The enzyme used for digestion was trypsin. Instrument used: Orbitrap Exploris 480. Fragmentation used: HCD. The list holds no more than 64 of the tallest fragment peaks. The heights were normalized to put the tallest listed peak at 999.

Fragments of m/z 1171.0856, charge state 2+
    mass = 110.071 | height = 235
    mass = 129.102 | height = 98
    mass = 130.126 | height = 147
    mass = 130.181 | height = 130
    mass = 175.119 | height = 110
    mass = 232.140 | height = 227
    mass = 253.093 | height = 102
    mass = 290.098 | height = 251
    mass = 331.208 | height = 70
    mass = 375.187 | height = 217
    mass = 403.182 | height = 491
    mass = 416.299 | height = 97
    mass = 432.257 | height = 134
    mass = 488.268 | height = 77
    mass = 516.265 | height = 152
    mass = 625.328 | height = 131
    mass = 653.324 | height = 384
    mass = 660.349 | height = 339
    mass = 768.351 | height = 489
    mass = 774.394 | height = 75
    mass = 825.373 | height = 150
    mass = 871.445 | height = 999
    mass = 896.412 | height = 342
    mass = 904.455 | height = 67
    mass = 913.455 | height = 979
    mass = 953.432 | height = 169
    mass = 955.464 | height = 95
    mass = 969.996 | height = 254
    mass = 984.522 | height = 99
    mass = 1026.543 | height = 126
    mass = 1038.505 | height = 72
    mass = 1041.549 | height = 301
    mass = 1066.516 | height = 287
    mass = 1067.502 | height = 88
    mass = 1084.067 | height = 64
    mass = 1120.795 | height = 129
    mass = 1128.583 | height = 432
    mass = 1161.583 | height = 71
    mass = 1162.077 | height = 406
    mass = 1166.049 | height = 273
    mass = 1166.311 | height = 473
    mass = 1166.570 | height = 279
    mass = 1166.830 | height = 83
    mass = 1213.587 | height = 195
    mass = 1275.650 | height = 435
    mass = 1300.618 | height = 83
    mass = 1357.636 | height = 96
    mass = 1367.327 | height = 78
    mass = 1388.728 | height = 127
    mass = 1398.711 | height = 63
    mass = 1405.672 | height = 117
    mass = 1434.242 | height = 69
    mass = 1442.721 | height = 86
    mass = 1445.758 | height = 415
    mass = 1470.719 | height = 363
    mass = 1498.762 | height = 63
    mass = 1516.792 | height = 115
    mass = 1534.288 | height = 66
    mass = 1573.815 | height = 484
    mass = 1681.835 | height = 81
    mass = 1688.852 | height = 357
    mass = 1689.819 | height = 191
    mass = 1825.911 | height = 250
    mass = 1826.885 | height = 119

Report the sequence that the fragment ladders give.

The neutral mass is 2340.157 Da for the 2+ precursor at m/z 1171.0856.

y series read C-terminus first; origin at water plus a proton (19.018):
y1 175.119: +156.101 = R
y2 232.140: +57.021 = G
y3 331.208: +99.068 = V
y4 432.257: +101.049 = T
y6 660.349: +228.092 = a mass that would fit D + L/I, or E + V, or M + P, or N + N
y7 774.394: +114.045 = N
y8 871.445: +97.051 = P
y9 984.522: +113.077 = L/I
y10 1041.549: +57.027 = G
y11 1128.583: +87.034 = S
y12 1275.650: +147.067 = F
y13 1388.728: +113.078 = L/I
y14 1445.758: +57.030 = G
y15 1516.792: +71.034 = A
y16 1573.815: +57.023 = G
y17 1688.852: +115.037 = D
y18 1825.911: +137.059 = H
From the last y ion to the whole peptide (MH+): 515.25 = a gap (residues unknown)

From the N-terminus, the b series, with one proton (1.007) as its origin:
b ion 290.098: +289.091 = a mass that would fit C + W
b ion 403.182: +113.084 = L/I
b ion 516.265: +113.083 = L/I
b ion 653.324: +137.059 = H
b ion 768.351: +115.027 = D
b ion 825.373: +57.022 = G
b ion 896.412: +71.039 = A
b ion 953.432: +57.020 = G
b ion 1066.516: +113.084 = L/I
b ion 1213.587: +147.071 = F
b ion 1300.618: +87.031 = S
b ion 1357.636: +57.018 = G
b ion 1470.719: +113.083 = L/I

These singly charged ions give only part of the sequence: [289.091]LLHDGAGLFSGLPN[228.092]TVGR. Leu and Ile weigh the same, so both are written L.

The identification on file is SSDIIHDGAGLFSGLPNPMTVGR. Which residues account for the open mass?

289.091 Da is SSD, whose residues add up to 289.091.
228.092 Da is PM, whose residues add up to 228.093.
The whole peptide comes to 2340.153 Da, against 2340.157 measured.

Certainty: confident, 99%
Fragment assignments: 110.071: imm(H) | 175.119: y1 | 232.140: y2 | 253.093: int HD | 290.098: b3 | 331.208: y3 | 375.187: a4 | 403.182: b4 | 432.257: y4 | 488.268: a5 | 516.265: b5 | 625.328: a6 | 653.324: b6 | 660.349: y6 | 768.351: b7 | 774.394: y7 | 825.373: b8 | 871.445: y8 | 896.412: b9 | 904.455: y18-H2O^2 | 913.455: y18^2 | 953.432: b10 | 955.464: b19^2 | 969.996: y19^2 | 984.522: y9 | 1026.543: y20^2 | 1041.549: y10 | 1066.516: b11 | 1128.583: y11 | 1162.077: precursor-H2O^2 | 1213.587: b12 | 1275.650: y12 | 1300.618: b13 | 1357.636: b14 | 1388.728: y13 | 1442.721: a15 | 1445.758: y14 | 1470.719: b15 | 1516.792: y15 | 1573.815: y16 | 1688.852: y17 | 1825.911: y18